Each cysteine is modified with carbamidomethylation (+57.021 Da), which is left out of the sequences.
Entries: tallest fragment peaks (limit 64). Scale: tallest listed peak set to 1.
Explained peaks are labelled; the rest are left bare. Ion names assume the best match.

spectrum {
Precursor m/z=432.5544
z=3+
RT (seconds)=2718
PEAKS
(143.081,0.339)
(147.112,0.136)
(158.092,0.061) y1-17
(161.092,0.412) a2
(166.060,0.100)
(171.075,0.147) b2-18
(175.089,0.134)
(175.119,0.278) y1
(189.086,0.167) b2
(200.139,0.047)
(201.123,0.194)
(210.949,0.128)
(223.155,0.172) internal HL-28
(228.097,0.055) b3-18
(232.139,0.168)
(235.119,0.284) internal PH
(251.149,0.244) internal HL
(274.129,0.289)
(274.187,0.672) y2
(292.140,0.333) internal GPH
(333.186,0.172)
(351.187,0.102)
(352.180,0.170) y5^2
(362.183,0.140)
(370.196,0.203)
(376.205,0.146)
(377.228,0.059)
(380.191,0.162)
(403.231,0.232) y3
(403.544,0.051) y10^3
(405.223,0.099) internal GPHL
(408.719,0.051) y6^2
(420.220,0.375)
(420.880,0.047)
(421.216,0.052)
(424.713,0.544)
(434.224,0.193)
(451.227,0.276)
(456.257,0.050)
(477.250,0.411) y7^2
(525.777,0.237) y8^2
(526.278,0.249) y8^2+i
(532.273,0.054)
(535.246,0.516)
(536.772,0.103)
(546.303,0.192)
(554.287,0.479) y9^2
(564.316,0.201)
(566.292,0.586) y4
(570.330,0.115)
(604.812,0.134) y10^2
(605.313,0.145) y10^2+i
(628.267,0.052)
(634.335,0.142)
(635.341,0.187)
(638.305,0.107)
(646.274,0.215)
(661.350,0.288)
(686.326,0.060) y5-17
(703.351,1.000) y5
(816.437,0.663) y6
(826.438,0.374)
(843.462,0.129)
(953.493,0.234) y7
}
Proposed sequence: STGPHLHYEVR [0.99]
PTMs: none | Elemental formula: C57H86N18O17 | Intensity explained: 53% | Bonds covered: 10 of 10 | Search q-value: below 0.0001

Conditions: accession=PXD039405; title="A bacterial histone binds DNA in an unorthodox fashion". Sample details: organism: Bdellovibrio bacteriovorus; material: cells; extract: whole cell extract; method: Q Exactive, HCD, 120 min gradient. Proteins were cut into peptides with trypsin. Ions fragmented via HCD.